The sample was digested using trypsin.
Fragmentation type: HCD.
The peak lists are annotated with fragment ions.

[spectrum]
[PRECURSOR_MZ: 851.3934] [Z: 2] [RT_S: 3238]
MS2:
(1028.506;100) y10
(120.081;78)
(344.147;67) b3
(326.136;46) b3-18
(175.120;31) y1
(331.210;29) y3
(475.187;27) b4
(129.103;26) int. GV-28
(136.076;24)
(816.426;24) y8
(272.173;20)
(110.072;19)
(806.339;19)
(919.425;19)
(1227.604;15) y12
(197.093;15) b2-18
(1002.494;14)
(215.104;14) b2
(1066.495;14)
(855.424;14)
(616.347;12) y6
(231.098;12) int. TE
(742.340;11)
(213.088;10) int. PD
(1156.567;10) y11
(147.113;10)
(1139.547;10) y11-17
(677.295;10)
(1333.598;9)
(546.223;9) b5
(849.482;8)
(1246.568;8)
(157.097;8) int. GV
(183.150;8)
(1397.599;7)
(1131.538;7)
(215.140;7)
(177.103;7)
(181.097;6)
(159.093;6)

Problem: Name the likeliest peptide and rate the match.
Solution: (+42.01)-ATEMAQPDAEGIDGVR
Estimated confidence: 99%

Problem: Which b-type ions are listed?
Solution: b2, b3, b4 and b5.

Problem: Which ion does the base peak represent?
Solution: The ion at m/z 1028.506 is y10, corresponding to the last 10 residues (PDAEGIDGVR), charge 1+.

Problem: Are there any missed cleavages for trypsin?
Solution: Zero.

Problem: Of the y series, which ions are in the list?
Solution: y1, y3, y6, y8, y10, y11 and y12.